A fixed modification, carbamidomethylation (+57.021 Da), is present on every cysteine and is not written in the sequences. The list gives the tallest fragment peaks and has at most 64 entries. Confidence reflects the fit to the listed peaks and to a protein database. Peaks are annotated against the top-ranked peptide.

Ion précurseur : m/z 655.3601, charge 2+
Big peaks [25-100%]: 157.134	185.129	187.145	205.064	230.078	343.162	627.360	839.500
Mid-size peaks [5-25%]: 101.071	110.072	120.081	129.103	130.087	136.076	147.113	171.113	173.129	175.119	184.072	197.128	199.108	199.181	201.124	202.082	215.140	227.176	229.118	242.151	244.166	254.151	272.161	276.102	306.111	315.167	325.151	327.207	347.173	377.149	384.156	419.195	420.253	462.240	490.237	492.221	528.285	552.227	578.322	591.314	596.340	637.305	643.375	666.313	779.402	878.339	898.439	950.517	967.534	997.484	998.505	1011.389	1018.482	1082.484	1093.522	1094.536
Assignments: 147.113 -> y1 +K; 244.166 -> y2 +P; 643.375 -> y6; 839.500 -> y8 +PV; 420.253 -> y8^2; 230.078 -> b2 +ND; 343.162 -> b3 +L; 129.103 -> y1-H2O; 130.087 -> y1-NH3; 327.207 -> y3-H2O; 325.151 -> b3-H2O; 202.082 -> a2; 315.167 -> a3; 596.340 -> int(PVLNAT); 101.071 -> imm Q
Peptide call: NDLQPVLNATPK (99%)
Calculated monoisotopic mass: 1308.7038 Da; Precursor mass error: +1.4 ppm; Backbone bonds with an ion: 6 of 11; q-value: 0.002; Precursor neutral mass: 1308.706 Da; Order taken from the database: N1-D2, P5-V6, L7-T10

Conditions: Proteolytic enzyme: trypsin. MS2 fragmentation method: HCD.